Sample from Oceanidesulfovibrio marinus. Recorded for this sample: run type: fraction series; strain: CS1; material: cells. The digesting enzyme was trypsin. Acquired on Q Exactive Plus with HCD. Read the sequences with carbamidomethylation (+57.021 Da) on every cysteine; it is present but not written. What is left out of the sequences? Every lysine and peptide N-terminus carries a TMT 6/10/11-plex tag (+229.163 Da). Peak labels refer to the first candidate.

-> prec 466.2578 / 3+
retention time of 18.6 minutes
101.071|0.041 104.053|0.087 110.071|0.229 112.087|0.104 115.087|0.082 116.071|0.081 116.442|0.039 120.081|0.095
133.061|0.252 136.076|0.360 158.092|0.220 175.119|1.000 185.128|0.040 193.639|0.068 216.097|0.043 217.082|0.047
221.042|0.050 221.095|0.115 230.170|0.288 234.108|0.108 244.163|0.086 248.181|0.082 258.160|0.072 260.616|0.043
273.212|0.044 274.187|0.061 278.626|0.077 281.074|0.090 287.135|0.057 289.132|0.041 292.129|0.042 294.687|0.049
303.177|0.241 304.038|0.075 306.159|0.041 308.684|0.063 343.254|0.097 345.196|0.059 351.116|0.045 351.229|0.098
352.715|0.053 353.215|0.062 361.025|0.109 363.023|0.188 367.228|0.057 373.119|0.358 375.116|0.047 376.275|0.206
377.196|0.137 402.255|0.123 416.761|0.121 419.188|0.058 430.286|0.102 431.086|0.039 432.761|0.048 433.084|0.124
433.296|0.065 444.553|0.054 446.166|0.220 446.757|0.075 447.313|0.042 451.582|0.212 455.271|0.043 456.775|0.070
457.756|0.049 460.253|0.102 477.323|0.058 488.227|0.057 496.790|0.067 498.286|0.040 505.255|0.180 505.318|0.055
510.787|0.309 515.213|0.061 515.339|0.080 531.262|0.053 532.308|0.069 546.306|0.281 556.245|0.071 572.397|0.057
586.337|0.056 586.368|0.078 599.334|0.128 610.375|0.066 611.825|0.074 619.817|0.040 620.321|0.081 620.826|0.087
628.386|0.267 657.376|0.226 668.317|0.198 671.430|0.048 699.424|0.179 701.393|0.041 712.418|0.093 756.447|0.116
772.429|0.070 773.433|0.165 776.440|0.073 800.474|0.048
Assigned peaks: 101.071 [imm. Q] | 104.053 [imm. M] | 112.087 [imm. R-NH3] | 136.076 [imm. Y] | 158.092 [y1-NH3] | 175.119 [y1] | 193.639 [b1++] | 230.170 [tag ion] | 258.160 [b2++] | 289.132 [y2-NH3] | 306.159 [y2] | 308.684 [b3++] | 377.196 [y3] | 446.757 [b5++] | 460.253 [parent-H2O+++] | 488.227 [y4-NH3] | 498.286 [b2-NH3] | 505.255 [y4] | 510.787 [b6++] | 546.306 [b7++] | 599.334 [b3-NH3] | 611.825 [b8++] | 668.317 [y5] | 712.418 [b4-NH3]
First choice: RETIYQAMR
Estimated confidence: confident
Also possible: -
Matched intensity: 36%; Bonds covered: 8 of 8; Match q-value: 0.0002; Taxon: Oceanidesulfovibrio marinus; Measured neutral mass: 1395.752 Da; Stretches of unproven order: none